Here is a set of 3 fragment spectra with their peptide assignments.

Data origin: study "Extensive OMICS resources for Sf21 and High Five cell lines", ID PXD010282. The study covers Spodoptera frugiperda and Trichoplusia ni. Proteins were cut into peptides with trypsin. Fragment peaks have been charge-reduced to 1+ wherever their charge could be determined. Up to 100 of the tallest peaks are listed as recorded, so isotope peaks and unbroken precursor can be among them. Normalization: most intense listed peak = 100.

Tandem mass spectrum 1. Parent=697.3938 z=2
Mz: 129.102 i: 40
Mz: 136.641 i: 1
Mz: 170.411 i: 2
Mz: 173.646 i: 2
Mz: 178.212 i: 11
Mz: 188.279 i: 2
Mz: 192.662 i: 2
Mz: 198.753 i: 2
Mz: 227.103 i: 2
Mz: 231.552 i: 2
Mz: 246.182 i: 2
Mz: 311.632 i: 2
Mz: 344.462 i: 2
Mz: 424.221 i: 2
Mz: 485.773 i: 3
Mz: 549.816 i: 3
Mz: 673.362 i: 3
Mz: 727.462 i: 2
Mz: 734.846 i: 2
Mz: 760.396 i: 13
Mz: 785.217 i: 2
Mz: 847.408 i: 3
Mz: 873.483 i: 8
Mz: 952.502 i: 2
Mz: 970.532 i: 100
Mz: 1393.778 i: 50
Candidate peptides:
1. (pyro)-QAIKPLSGSAPSVR (prob. 0.90)
PTMs: cyclisation to pyroglutamate on the N-terminus | Calculated mass: 1392.7725 Da | Mass error: +0.4 ppm | Explained intensity: 68%
Peak identities: y10^2 = 485.773 | y11^2 = 549.816 | y7 = 673.362 | y8 = 760.396 | y9 = 873.483 | y10 = 970.532 | p = 1393.778

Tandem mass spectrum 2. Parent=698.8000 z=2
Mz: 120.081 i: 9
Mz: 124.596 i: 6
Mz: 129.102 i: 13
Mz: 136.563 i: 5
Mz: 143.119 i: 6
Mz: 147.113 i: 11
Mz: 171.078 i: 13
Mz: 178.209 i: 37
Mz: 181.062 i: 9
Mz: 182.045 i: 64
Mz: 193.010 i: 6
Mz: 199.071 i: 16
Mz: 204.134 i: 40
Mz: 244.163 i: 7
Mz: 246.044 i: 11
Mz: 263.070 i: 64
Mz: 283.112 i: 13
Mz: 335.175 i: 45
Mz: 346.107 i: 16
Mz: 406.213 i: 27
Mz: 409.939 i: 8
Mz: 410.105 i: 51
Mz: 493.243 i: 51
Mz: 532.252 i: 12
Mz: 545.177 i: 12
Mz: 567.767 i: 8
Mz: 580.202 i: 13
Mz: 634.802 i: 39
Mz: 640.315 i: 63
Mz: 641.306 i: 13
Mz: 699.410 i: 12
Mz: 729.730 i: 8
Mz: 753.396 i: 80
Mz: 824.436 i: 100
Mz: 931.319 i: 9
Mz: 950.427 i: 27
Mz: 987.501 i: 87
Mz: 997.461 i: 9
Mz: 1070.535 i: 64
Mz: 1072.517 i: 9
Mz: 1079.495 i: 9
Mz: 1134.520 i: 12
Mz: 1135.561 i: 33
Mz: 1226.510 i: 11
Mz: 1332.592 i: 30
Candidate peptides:
1. DM(ox)M(ox)YALFSAMGK (prob. 0.99)
PTMs: oxidation on M2 and oxidation on M3 | Calculated mass: 1395.5873 Da | Mass error: -1.3 ppm | Explained intensity: 64%
Peak identities: imm. F = 120.081 | y1-18 = 129.102 | y1 = 147.113 | b2-64 = 199.071 | y2 = 204.134 | b2 = 263.070 | y3 = 335.175 | b3-64 = 346.107 | y4 = 406.213 | b3 = 410.105 | y5 = 493.243 | y10^2 = 567.767 | y6 = 640.315 | y7 = 753.396 | y8 = 824.436 | y9 = 987.501 | y10-64 = 1070.535 | y10 = 1134.520

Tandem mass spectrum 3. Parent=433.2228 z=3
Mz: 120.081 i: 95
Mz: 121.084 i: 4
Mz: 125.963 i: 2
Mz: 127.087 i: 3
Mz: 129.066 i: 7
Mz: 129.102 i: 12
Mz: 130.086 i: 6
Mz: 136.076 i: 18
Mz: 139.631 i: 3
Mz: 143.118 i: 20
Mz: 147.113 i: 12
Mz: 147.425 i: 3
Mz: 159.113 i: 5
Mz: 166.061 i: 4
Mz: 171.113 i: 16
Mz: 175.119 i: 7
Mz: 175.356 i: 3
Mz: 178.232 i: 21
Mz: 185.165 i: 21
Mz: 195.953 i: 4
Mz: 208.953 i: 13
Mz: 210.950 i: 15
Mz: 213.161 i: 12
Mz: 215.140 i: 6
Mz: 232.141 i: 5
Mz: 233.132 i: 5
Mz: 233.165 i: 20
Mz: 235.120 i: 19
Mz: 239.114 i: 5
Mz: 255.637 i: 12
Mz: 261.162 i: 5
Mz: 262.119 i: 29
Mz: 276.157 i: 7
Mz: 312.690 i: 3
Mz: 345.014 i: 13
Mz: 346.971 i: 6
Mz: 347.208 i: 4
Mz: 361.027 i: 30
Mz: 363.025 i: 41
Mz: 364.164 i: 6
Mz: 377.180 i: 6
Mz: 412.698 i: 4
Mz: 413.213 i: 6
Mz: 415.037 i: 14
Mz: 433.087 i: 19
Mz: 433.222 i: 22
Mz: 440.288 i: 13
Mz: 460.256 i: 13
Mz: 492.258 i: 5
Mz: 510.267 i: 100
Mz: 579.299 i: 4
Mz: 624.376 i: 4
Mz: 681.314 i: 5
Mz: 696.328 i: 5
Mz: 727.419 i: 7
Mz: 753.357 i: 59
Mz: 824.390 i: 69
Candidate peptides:
1. GGFIVAGADPHEK (prob. 0.99)
PTMs: none | Calculated mass: 1296.6463 Da | Mass error: +0.2 ppm | Explained intensity: 66%
Peak identities: imm. F = 120.081 | imm. F isotope = 121.084 | AG internal = 129.066 | y1-18 = 129.102 | y1-17 = 130.086 | VA-28 internal = 143.118 | y1 = 147.113 | VA internal = 171.113 | IV-28 internal = 185.165 | IV internal = 213.161 | FI-28 internal = 233.165 | PH internal = 235.120 | y4^2 = 255.637 | FI internal = 261.162 | b3 = 262.119 | y2 = 276.157 | PHE internal = 364.164 | y7^2 = 377.180 | y8^2 = 412.698 | y3 = 413.213 | p^3 = 433.222 | y4-18 = 492.258 | y4 = 510.267 | y6 = 696.328 | y7 = 753.357 | y8 = 824.390